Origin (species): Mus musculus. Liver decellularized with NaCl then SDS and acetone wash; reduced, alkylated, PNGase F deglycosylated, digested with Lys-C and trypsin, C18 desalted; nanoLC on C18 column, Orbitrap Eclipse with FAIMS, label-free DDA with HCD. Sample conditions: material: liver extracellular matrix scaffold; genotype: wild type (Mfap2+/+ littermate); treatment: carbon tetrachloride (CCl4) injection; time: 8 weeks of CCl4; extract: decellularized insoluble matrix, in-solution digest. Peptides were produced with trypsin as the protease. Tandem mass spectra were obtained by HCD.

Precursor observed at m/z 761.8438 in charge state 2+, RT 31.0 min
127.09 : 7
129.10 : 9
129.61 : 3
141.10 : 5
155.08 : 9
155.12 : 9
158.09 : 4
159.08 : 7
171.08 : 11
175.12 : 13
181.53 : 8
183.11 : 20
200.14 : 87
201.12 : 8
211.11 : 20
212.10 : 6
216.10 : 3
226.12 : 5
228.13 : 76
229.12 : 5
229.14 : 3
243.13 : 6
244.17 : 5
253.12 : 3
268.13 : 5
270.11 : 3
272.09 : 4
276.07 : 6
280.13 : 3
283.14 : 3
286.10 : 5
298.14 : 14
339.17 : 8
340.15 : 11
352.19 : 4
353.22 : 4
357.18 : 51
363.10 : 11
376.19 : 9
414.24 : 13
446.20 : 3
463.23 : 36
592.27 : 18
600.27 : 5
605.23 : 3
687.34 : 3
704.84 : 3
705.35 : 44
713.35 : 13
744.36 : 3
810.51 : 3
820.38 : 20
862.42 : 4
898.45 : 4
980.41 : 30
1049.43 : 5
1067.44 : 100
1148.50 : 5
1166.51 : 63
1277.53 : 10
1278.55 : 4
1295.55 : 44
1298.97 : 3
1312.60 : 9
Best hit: NLEVSC[+57.0215]DLESGGSR (confident)
Modifications: carbamidomethylation on C6
Molecular formula: C59H99N19O26S
Calculated mass: 1521.6729 Da
Matched intensity: 75%
Cleavages seen: 10 of 13
Protein: 182 kDa tankyrase-1-binding protein (Tnks1bp1, P58871)
Position in protein: 1312-1325
Protein's organism: Mus musculus
Precursor neutral mass: 1521.673 Da
Stretches of unproven order: N1-L2, G11-S13
Annotated peaks:
127.09 : 7 = n/a
129.10 : 9 = n/a
129.61 : 3 = n/a
141.10 : 5 = n/a
155.08 : 9 = n/a
155.12 : 9 = n/a
158.09 : 4 = y_1-NH3+
159.08 : 7 = n/a
171.08 : 11 = n/a
175.12 : 13 = y_1+
181.53 : 8 = n/a
183.11 : 20 = n/a
200.14 : 87 = a_2+
201.12 : 8 = EV-CO internal
211.11 : 20 = b_2-NH3+
212.10 : 6 = n/a
216.10 : 3 = n/a
226.12 : 5 = n/a
228.13 : 76 = b_2+
229.12 : 5 = EV internal
229.14 : 3 = n/a
243.13 : 6 = LE internal
244.17 : 5 = n/a
253.12 : 3 = n/a
268.13 : 5 = n/a
270.11 : 3 = n/a
272.09 : 4 = n/a
276.07 : 6 = C[+57.0215]D internal
280.13 : 3 = n/a
283.14 : 3 = n/a
286.10 : 5 = n/a
298.14 : 14 = n/a
339.17 : 8 = b_3-H2O+
340.15 : 11 = b_3-NH3+
352.19 : 4 = n/a
353.22 : 4 = n/a
357.18 : 51 = b_3+
363.10 : 11 = SC[+57.0215]D internal
376.19 : 9 = y_4+
414.24 : 13 = n/a
446.20 : 3 = y_5-NH3+
463.23 : 36 = y_5+
592.27 : 18 = y_6+
600.27 : 5 = n/a
605.23 : 3 = n/a
687.34 : 3 = y_7-H2O+
704.84 : 3 = n/a
705.35 : 44 = y_7+
713.35 : 13 = n/a
744.36 : 3 = n/a
810.51 : 3 = n/a
820.38 : 20 = y_8+
862.42 : 4 = n/a
898.45 : 4 = n/a
980.41 : 30 = y_9+
1049.43 : 5 = y_10-H2O+
1067.44 : 100 = y_10+
1148.50 : 5 = y_11-H2O+
1166.51 : 63 = y_11+
1277.53 : 10 = y_12-H2O+
1278.55 : 4 = n/a
1295.55 : 44 = y_12+
1298.97 : 3 = n/a
1312.60 : 9 = n/a